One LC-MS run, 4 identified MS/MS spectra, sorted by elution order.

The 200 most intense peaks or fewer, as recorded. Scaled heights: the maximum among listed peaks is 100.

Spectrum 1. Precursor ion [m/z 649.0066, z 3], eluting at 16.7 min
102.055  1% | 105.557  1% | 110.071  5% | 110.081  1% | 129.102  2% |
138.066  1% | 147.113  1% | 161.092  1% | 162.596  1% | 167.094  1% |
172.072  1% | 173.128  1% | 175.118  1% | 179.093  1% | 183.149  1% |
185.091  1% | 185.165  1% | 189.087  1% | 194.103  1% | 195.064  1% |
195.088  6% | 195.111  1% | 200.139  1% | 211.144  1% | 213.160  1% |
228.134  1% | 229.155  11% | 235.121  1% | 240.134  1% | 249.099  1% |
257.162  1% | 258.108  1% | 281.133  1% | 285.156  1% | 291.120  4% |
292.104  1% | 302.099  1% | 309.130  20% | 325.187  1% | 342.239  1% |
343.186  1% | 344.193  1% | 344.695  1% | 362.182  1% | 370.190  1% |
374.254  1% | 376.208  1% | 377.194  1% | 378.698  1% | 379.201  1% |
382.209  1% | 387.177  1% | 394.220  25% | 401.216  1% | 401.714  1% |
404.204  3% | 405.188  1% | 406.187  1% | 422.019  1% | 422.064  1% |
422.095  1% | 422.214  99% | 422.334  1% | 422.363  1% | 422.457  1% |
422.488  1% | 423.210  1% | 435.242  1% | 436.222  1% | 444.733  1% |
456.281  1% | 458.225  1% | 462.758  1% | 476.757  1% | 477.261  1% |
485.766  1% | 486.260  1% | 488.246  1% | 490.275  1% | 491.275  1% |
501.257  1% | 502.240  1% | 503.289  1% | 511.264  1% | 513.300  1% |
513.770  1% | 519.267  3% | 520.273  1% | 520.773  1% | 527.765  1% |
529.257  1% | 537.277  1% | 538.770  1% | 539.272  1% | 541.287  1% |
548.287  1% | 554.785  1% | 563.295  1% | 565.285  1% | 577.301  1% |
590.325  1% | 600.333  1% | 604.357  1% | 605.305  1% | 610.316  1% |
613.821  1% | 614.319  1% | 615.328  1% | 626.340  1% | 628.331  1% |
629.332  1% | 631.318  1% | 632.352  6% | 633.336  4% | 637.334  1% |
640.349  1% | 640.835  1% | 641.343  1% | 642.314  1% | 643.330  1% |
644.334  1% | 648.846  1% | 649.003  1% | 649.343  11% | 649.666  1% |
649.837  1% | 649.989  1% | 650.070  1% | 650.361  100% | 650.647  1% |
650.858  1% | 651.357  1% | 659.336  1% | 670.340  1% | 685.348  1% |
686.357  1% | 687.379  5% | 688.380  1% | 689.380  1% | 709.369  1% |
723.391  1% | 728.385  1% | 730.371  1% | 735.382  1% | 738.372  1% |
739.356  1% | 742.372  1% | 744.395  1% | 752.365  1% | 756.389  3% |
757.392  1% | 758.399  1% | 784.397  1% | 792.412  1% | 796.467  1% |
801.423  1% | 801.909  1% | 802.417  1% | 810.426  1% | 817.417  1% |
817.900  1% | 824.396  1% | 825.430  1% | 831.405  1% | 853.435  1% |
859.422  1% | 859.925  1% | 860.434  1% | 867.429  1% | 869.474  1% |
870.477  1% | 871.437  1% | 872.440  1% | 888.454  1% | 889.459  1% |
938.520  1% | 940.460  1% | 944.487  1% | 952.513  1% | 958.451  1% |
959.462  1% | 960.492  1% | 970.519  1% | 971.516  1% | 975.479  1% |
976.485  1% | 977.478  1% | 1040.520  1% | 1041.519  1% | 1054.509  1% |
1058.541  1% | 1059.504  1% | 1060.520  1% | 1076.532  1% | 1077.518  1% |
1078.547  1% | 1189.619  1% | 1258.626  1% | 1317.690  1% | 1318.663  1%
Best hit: KVDDAVGALTSSNPSEAKR - 0.90
Calculated monoisotopic mass: 1943.9912 Da | Backbone bonds with an ion: 16 of 18 | Source protein: Outer membrane autotransporter barrel domain protein (Amuc_1283, B2URM3) | Residues whose order the peaks leave open: K1-V2, A17-K18
Peaks accounted for: imm. E (102.055), y1 (175.118), b2-17 (211.144), b3-18 (325.187), y6^2+ (344.193), y6^2+ 13C (344.695), y3 (374.254), b8^2+ (378.698), b8^2+ 13C (379.201), y7^2+ (401.216), y7^2+ 13C (401.714), b9^2+ (435.242), y8-17^2+ (436.222), y8^2+ (444.733), b4 (458.225), b10-18^2+ (476.757), b10-18^2+ 13C (477.261), b10^2+ (485.766), y9^2+ (488.246), y4 (503.289), b5 (529.257), y10^2+ (538.770), y10^2+ 13C (539.272), y5 (590.325), a6 (600.333), b6-18 (610.316), b6 (628.331), b6 13C (629.332), p-17^3+ (643.330), p^3+ (649.003), y13^2+ (659.336), b7 (685.348), b7 13C (686.357), y6 (687.379), y6 13C (688.380), y6 13C2 (689.380), b8-18 (738.372), b8-17 (739.356), y15^2+ (744.395), b8 (756.389), b8 13C (757.392), b8 13C2 (758.399), y7-17 (784.397), y7 (801.423), y16^2+ (801.909), y17^2+ (859.422), y17^2+ 13C (859.925), y17^2+ 13C2 (860.434), b9 (869.474), b9 13C (870.477), y8 (888.454), y8 13C (889.459), b10-18 (952.513), y9-17 (958.451), y9-17 13C (959.462), b10 (970.519), b10 13C (971.516), y9 (975.479), y9 13C (976.485), b11-17 (1040.520), b11-17 13C (1041.519), y10-17 (1059.504), y10 (1076.532), y11 (1189.619), b13 (1258.626)

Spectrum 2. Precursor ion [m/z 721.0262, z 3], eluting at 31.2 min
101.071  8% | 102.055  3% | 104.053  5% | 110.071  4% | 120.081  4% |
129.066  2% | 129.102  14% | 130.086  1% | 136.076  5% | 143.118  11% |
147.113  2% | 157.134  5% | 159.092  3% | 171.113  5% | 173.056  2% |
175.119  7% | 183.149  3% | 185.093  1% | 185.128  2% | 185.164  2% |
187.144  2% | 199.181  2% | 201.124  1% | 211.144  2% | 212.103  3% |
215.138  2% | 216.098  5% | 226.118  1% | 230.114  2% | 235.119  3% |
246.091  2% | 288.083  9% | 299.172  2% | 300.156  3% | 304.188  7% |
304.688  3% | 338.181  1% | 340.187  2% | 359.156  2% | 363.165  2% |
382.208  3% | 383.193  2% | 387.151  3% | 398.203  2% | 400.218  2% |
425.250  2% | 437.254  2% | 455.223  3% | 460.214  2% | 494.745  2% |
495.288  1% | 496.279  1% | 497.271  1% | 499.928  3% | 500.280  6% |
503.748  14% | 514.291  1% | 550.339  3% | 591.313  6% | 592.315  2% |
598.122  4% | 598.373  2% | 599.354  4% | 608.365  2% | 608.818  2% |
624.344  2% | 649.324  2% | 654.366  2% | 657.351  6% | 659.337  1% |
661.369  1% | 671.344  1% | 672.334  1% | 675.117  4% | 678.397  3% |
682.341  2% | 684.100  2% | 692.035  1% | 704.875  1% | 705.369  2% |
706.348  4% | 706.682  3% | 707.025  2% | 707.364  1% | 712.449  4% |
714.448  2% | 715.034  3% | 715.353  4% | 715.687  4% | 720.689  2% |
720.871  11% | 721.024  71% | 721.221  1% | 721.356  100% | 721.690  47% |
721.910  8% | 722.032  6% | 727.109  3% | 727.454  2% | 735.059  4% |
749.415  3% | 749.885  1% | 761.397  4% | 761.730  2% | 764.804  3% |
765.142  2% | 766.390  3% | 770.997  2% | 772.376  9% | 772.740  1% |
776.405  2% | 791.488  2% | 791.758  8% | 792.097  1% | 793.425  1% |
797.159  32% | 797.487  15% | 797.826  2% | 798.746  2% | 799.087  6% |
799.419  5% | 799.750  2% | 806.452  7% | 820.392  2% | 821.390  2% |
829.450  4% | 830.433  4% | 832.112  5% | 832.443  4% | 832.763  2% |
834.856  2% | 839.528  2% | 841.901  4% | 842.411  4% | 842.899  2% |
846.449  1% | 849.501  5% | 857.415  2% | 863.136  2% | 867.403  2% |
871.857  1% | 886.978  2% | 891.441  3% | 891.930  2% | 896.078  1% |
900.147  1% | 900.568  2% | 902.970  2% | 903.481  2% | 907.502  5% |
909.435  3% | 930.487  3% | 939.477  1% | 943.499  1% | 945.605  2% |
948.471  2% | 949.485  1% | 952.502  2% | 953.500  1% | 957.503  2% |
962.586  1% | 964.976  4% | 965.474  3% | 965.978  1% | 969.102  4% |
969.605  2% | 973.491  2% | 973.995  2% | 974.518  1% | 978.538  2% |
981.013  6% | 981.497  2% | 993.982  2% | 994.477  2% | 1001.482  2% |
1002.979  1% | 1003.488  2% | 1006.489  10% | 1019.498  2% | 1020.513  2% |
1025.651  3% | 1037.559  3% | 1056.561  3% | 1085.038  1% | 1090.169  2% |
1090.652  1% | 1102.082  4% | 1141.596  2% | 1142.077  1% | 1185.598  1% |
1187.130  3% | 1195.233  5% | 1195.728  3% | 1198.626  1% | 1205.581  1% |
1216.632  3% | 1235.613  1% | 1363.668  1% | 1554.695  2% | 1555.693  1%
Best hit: TNFVSDRGAAWYADLYRR - 0.90
Calculated monoisotopic mass: 2160.0501 Da | Backbone bonds with an ion: 8 of 17 | Source protein: Phosphoribosylformimino-5-aminoimidazole carboxamide ribotide isomerase (Amuc_1457, B2UL06) | Residues whose order the peaks leave open: T1-N2, V4-R7, G8-A10, A13-D14, L15-R17
Peaks accounted for: imm. F (120.081), imm. Y (136.076), imm. W (159.092), y1 (175.119), b2 (216.098), y4^2+ (304.188), y4^2+ 13C (304.688), b3 (363.165), y16^3+ (649.324), y11^2+ (671.344), y5-17 (705.369), p-17^3+ (715.353), p-17^3+ 13C (715.687), p^3+ (721.024), p^3+ 13C (721.356), p^3+ 13C2 (721.690), y6-17 (776.405), y6 (793.425), b7 (820.392), b7 13C (821.390), y14-17^2+ (841.901), y15-17^2+ (891.441), y7-17 (939.477), y16-17^2+ (964.976), y16-17^2+ 13C (965.474), y16-17^2+ 13C2 (965.978), y16^2+ (973.491), y16^2+ 13C (973.995), b17^2+ (993.982), b17^2+ 13C (994.477), b10-18 (1001.482), b10 (1019.498), b11 (1205.581), b14 (1554.695), b14 13C (1555.693)
Another precursor seems to contribute: AIDTLKLEGDEATGAQIVYR, charge 3, m/z 721.72; its peaks: b2 (185.128), b3 (300.156), y2 (338.181), y3 (437.254), b5 (514.291), y4 (550.339), y5 (678.397), y7 (806.452), y8 (907.502), y9 (978.538), b10 (1056.561), b11 (1185.598)

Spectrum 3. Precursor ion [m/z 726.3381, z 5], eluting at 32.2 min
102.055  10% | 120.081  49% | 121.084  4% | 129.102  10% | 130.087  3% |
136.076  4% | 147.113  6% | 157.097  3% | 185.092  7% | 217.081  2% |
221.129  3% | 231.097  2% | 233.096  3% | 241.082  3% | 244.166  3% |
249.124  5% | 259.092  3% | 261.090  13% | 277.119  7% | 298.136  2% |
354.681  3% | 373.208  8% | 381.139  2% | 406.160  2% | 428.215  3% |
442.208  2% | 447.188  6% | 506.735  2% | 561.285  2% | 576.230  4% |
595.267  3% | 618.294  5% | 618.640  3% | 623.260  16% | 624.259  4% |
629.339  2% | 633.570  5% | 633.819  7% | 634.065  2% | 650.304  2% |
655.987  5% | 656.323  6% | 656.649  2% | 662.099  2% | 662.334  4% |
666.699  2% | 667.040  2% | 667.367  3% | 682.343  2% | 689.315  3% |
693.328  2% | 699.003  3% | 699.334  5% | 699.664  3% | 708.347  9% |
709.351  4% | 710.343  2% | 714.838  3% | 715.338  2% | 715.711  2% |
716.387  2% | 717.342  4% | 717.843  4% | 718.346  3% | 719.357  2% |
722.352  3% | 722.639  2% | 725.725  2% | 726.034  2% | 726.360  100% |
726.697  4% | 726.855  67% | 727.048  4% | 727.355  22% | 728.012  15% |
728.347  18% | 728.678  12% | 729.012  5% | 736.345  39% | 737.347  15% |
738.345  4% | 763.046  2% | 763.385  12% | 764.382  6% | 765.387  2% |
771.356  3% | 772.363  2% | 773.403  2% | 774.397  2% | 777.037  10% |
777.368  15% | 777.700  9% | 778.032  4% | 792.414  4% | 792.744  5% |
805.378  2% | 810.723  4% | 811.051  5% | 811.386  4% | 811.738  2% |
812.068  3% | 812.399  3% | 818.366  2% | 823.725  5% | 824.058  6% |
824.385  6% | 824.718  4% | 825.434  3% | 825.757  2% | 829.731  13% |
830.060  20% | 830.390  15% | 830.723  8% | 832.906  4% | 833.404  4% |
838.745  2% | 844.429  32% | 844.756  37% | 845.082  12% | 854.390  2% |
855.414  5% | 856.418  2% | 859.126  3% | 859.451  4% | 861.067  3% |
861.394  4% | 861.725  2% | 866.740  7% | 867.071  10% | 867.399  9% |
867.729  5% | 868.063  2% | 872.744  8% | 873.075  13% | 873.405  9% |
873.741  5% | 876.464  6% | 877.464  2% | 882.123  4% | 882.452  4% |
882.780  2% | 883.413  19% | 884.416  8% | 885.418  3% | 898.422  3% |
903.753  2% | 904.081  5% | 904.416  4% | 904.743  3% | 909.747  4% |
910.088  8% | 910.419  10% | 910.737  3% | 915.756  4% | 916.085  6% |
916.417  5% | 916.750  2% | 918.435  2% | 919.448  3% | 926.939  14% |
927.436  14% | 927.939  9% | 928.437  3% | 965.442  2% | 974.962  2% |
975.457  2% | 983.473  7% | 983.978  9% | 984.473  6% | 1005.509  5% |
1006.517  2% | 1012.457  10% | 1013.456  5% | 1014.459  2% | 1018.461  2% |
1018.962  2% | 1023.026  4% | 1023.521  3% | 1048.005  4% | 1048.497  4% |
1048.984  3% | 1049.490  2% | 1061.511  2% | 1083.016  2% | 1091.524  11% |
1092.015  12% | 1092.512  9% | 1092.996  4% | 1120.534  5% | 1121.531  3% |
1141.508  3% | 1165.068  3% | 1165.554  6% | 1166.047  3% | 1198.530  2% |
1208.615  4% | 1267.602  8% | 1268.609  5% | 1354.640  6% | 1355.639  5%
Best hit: DRMGYLFEEGTFSEIGMHVRHNCHNFGMGKK - 0.99
Calculated monoisotopic mass: 3626.6428 Da | Backbone bonds with an ion: 17 of 30 | Source protein: Carboxyl transferase (Amuc_0201, B2UM96) | Residues whose order the peaks leave open: D1-Y5, H18-V19, R20-C23, H24-N25, F26-K30
Peaks accounted for: imm. E (102.055), imm. F (120.081), imm. F 13C (121.084), y1-18 (129.102), y1-17 (130.087), imm. Y (136.076), y1 (147.113), internal SE (217.081), internal TF-28 (221.129), internal EE-28 (231.097), internal EE-18 (241.082), internal TF (249.124), internal EE (259.092), internal FE (277.119), internal FEE (406.160), b7^2+ (442.208), b8^2+ (506.735), a5 (595.267), y16^3+ (618.294), b5 (623.260), b5 13C (624.259), y17^3+ (655.987), y17^3+ 13C (656.323), y6 (667.367), y18^3+ (699.003), y18^3+ 13C (699.334), y18^3+ 13C2 (699.664), y12^2+ (714.838), y12^2+ 13C (715.338), y19^3+ (728.012), y19^3+ 13C (728.347), y19^3+ 13C2 (728.678), y19^3+ 13C3 (729.012), b6 (736.345), b6 13C (737.347), b6 13C2 (738.345), y20^3+ (777.037), y20^3+ 13C (777.368), y20^3+ 13C2 (777.700), y20^3+ 13C3 (778.032), y21^3+ (810.723), y21^3+ 13C (811.051), y21^3+ 13C2 (811.386), y22^3+ (829.731), y22^3+ 13C (830.060), y22^3+ 13C2 (830.390), y22^3+ 13C3 (830.723), y14^2+ (832.906), y14^2+ 13C (833.404), y23^3+ (872.744), y23^3+ 13C (873.075), y23^3+ 13C2 (873.405), y23^3+ 13C3 (873.741), b7 (883.413), b7 13C (884.416), b7 13C2 (885.418), y15^2+ (898.422), b23^3+ (904.081), b23^3+ 13C (904.416), b23^3+ 13C2 (904.743), y24^3+ (915.756), y24^3+ 13C (916.085), y24^3+ 13C2 (916.417), y24^3+ 13C3 (916.750), y16-17^2+ (918.435), y16^2+ (926.939), y16^2+ 13C (927.436), y16^2+ 13C2 (927.939), y16^2+ 13C3 (928.437), y17-17^2+ (974.962), y17-17^2+ 13C (975.457), y17^2+ (983.473), y17^2+ 13C (983.978), y17^2+ 13C2 (984.473), b8 (1012.457), b8 13C (1013.456), b8 13C2 (1014.459), y18^2+ (1048.005), y19-17^2+ (1083.016), y19^2+ (1091.524), b9 (1141.508), y20^2+ (1165.068), b10 (1198.530)

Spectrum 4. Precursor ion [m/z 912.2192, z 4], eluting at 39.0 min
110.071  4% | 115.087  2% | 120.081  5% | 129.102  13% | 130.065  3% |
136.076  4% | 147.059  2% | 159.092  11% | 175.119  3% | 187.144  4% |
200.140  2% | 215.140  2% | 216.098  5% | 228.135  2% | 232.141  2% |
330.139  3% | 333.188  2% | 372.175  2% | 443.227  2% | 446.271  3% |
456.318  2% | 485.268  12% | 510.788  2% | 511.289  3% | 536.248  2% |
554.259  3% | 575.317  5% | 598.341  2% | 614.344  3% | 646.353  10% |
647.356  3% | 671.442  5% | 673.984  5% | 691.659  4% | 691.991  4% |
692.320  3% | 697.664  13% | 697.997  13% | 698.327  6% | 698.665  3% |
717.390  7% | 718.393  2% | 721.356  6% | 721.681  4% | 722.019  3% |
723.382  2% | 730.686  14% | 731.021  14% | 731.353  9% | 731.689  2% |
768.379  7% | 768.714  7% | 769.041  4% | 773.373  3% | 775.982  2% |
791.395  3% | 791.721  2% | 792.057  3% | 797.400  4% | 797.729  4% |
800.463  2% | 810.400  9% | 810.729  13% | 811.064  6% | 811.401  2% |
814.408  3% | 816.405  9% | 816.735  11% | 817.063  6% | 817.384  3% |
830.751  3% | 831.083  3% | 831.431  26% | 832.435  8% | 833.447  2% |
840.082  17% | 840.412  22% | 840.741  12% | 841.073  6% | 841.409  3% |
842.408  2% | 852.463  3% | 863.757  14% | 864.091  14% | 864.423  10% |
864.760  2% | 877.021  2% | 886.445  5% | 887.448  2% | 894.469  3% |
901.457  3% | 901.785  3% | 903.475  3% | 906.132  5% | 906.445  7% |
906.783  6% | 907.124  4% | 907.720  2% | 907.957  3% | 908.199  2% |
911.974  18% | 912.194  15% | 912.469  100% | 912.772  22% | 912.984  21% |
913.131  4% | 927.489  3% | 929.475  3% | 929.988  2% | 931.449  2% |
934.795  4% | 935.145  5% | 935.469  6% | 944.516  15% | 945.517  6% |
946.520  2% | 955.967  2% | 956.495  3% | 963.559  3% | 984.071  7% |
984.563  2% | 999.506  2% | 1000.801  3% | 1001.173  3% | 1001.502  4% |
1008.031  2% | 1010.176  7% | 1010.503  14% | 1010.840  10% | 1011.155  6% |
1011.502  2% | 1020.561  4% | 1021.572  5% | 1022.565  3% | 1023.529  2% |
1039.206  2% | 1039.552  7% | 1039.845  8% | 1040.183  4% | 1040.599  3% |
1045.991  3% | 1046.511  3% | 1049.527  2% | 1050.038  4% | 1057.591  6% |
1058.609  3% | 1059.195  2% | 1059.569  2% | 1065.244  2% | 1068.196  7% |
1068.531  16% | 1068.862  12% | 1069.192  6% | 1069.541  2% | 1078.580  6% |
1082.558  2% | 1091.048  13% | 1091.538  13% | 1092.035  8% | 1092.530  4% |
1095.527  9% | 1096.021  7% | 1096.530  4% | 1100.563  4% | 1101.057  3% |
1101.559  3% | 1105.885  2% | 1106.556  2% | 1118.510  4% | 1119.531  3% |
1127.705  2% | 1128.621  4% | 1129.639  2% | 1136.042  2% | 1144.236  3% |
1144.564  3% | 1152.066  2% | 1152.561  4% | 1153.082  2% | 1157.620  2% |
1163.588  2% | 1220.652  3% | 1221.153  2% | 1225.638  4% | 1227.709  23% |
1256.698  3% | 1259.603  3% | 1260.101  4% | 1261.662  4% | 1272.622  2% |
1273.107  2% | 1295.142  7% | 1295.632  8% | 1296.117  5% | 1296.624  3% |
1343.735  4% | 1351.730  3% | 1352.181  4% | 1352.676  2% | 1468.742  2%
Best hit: LREEMNIPVFHDDQHGTAVISGAALLNAAELTGR - 0.99
Calculated monoisotopic mass: 3644.8369 Da | Backbone bonds with an ion: 21 of 33 | Source protein: Malate dehydrogenase (Oxaloacetate-decarboxylating) (NADP(+)) (Amuc_2106, B2UPN7) | Residues whose order the peaks leave open: L1-N6, P8-V9, F10-H15, G16-T17
Peaks accounted for: imm. H (110.071), imm. F (120.081), y1 (175.119), internal SGA (216.098), y2 (232.141), y3 (333.188), y4 (446.271), y5 (575.317), y6 (646.353), y6 13C (647.356), b17^3+ (673.984), b18^3+ (697.664), b18^3+ 13C (697.997), b18^3+ 13C2 (698.327), b18^3+ 13C3 (698.665), y7 (717.390), y7 13C (718.393), b19^3+ (730.686), b19^3+ 13C (731.021), b19^3+ 13C2 (731.353), b19^3+ 13C3 (731.689), b20^3+ (768.379), b20^3+ 13C (768.714), b20^3+ 13C2 (769.041), b6 (773.373), b21^3+ (797.400), b21^3+ 13C (797.729), y8-17 (814.408), b22^3+ (816.405), b22^3+ 13C (816.735), b22^3+ 13C2 (817.063), y8 (831.431), y8 13C (832.435), b23^3+ (840.082), b23^3+ 13C (840.412), b23^3+ 13C2 (840.741), b23^3+ 13C3 (841.073), b24^3+ (863.757), b24^3+ 13C (864.091), b24^3+ 13C2 (864.423), b24^3+ 13C3 (864.760), b7 (886.445), b7 13C (887.448), b25^3+ (901.457), b25^3+ 13C (901.785), p-18^4+ (907.720), p-17^4+ (907.957), y9-17 (927.489), b15^2+ (931.449), y9 (944.516), y9 13C (945.517), y9 13C2 (946.520), b18^2+ (1045.991), y10 (1057.591), b9 (1082.558), b19^2+ (1095.527), b19^2+ 13C (1096.021), b19^2+ 13C2 (1096.530), y11 (1128.621), b20^2+ (1152.066), b20^2+ 13C (1152.561), y13 (1256.698), b23^2+ (1259.603), b23^2+ 13C (1260.101), b24^2+ (1295.142), y14 (1343.735)
Another precursor seems to contribute: TIKITISKELPVNLTTVDLTGDAFDYEPVTVKK, charge 4, m/z 913.02; its peaks: b2 (215.140), b4 (456.318), y6 (671.442), y8 (963.559), y9 (1078.580), b10 (1127.705), y13 (1468.742)

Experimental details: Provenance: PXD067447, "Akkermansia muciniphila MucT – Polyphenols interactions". The sample under study is from Akkermansia muciniphila ATCC BAA-835. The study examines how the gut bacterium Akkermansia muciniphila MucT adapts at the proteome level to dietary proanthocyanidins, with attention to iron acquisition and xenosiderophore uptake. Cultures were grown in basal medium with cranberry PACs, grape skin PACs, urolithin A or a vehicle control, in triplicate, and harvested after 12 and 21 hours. Sample details: strain: MucT (ATCC BAA-835); material: cells; medium: basal medium; treatment: vehicle control; time: 21 h. Protease: trypsin. Mass spectrometer Orbitrap Exploris 480, fragmentation HCD.